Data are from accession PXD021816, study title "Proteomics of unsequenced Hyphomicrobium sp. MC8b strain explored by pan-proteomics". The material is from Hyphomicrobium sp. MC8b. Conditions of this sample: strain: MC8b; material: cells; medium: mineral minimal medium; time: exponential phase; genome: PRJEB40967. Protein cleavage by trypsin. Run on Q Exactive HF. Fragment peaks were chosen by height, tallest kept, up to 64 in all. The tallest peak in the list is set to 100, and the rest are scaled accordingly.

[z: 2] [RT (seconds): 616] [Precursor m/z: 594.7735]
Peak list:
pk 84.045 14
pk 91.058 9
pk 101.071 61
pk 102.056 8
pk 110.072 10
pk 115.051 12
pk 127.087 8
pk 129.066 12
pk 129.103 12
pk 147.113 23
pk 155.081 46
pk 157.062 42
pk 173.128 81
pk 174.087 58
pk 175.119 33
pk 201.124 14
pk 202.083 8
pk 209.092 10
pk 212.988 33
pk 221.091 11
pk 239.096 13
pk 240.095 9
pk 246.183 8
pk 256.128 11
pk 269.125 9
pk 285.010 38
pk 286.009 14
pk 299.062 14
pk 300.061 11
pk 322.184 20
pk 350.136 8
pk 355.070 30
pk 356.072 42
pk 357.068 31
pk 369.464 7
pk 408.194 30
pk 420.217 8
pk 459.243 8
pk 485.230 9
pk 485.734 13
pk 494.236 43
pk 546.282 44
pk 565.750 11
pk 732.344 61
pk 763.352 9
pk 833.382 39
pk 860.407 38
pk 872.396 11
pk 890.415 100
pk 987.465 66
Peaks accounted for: imm. E-H2O 84.045 | imm. E 102.056 | imm. H 110.072 | int PG-CO 127.087 | int PG 155.081 | a2 174.087 | y1 175.119 | b2 202.083 | int PGT 256.128 | y2 322.184 | y7-H2O 2+ 408.194 | y3 459.243 | y9-H2O 2+ 485.230 | y9 2+ 494.236 | y4 546.282 | y6 732.344 | y7 833.382 | y8-H2O 872.396 | y8 890.415 | y9 987.465
Plausible peptides:
- NSPGTGESHFR	0.99
Modified residues: none | Elemental formula: C49H73N17O18 | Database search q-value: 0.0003